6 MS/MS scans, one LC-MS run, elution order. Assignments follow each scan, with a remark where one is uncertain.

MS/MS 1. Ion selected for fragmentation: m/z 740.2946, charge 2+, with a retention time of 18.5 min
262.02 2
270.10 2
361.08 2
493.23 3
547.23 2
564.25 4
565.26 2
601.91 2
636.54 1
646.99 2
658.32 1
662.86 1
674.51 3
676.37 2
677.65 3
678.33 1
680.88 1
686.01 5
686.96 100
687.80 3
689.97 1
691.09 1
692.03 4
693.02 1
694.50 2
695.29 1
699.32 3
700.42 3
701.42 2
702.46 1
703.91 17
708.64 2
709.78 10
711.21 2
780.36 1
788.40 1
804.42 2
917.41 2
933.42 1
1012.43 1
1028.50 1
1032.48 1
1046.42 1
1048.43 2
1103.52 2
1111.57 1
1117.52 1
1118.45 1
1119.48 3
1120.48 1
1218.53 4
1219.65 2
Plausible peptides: unassigned

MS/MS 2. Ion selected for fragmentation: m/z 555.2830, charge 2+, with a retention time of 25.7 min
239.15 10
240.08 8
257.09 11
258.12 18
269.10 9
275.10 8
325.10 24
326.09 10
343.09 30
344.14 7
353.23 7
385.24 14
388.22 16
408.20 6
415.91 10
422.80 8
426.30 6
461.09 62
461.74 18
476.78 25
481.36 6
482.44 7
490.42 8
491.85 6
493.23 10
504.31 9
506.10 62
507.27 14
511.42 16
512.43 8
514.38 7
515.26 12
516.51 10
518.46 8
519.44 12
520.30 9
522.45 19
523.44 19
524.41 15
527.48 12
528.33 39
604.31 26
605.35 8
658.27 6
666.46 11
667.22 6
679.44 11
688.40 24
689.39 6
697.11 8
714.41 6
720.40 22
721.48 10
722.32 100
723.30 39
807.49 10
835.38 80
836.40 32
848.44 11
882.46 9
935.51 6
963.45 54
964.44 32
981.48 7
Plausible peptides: unknown

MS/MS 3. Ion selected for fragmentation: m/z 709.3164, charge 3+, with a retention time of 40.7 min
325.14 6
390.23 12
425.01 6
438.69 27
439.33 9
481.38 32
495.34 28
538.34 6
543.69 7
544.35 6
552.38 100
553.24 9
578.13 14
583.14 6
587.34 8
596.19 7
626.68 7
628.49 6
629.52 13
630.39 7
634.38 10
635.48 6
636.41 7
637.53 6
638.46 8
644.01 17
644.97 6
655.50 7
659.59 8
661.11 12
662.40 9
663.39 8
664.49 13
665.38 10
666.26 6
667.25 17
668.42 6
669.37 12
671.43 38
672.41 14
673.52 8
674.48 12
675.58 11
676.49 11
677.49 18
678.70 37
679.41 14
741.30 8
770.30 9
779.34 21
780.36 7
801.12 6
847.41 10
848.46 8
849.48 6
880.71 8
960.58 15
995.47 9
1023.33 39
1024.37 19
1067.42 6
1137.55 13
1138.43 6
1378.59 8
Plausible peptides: none found

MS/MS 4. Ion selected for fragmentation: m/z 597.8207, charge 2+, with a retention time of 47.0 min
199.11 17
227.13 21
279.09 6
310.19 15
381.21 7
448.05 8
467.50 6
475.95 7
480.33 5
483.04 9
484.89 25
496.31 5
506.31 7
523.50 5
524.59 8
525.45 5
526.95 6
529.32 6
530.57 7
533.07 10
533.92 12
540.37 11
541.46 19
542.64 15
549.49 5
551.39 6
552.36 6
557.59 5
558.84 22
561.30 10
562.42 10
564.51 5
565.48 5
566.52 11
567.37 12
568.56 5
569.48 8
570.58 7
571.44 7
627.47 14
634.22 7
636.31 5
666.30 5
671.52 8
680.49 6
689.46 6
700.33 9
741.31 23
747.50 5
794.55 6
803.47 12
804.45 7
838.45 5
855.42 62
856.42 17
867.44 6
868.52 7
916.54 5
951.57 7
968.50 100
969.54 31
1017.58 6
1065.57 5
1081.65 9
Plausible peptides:
- ILINNSTEYK 0.98
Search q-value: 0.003
Species: Mesomycoplasma hyopneumoniae
Annotation: y_8 = 968.50; y_7 = 855.42; y_8 M+1 = 969.54; y_8^2+ = 484.89; y_6 = 741.31; b_2 = 227.13; y_9^2+ = 541.46; a_2 = 199.11; y_7 M+1 = 856.42; y_2 = 310.19; y_5 = 627.47; y_4 = 540.37; y_9 = 1081.65; b_8-NH3 = 868.52; b_5-NH3 = 551.39; b_8-H2O = 867.44; y_7-NH3 = 838.45

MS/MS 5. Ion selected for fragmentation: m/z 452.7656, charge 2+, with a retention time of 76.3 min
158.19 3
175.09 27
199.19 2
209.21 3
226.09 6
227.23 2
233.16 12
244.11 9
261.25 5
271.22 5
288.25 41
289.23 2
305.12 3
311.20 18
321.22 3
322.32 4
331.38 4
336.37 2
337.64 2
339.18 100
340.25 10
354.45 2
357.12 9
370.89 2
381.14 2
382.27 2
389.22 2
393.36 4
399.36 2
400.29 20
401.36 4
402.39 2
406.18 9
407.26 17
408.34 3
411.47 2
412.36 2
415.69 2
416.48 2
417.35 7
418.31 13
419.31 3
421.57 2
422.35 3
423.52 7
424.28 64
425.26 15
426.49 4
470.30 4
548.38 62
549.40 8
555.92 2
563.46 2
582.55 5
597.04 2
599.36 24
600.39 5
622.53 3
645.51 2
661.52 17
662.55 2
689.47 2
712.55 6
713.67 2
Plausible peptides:
- ENLIFLR 0.85
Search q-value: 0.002
Species: Mesomycoplasma hyopneumoniae
Annotation: b_3-H2O = 339.18; y_4 = 548.38; y_2 = 288.25; y_1 = 175.09; b_5-H2O = 599.36; y_5 = 661.52; y_3-NH3 = 418.31; b_3 = 357.12; b_2 = 244.11; y_4 M+1 = 549.40; b_2-H2O = 226.09; y_2-NH3 = 271.22; b_4 = 470.30; y_3-NH3 M+1 = 419.31; y_5 M+1 = 662.55

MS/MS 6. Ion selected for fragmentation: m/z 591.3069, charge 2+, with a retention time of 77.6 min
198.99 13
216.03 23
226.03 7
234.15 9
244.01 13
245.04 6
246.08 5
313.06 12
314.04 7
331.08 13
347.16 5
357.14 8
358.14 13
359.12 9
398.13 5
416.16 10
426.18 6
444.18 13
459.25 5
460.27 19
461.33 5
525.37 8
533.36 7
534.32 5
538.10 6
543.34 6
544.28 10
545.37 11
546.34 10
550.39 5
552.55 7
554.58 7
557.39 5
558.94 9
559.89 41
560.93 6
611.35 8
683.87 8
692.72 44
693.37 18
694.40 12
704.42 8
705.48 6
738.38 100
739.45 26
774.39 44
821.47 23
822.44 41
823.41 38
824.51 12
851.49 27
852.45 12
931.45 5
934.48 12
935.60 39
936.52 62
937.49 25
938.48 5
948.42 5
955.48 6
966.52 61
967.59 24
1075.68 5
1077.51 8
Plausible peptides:
- NTDIYDLISK 0.98
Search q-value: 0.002
Species: Mesomycoplasma hyopneumoniae
Annotation: y_6 = 738.38; y_8 = 966.52; y_7 = 851.49; y_6 M+1 = 739.45; y_8 M+1 = 967.59; b_2 = 216.03; y_4 = 460.27; b_4 = 444.18; b_2-NH3 = 198.99; b_3 = 331.08; y_7 M+1 = 852.45; b_3-H2O = 313.06; a_4 = 416.16; y_2 = 234.15; y_4 M+1 = 461.33; b_8 = 948.42; b_8-NH3 = 931.45; y_5-H2O = 557.39; y_3 = 347.16

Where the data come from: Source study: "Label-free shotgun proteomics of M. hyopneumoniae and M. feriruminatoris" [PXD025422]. Organisms in this study: Mesomycoplasma hyopneumoniae 232 and Mycoplasma feriruminatoris. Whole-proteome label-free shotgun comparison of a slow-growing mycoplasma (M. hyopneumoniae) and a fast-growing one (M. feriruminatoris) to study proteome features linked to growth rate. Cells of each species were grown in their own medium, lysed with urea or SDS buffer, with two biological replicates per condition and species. Conditions of this sample: strain: 232; material: cells; medium: Hayflick medium without glucose with 0.5% sodium pyruvate; time: 48 h growth. Proteins were subjected to digestion with trypsin. The instrument in this experiment was LTQ Orbitrap Velos; ions were fragmented by CID. Low-resolution MS/MS; allow 0.5 m/z on fragment masses.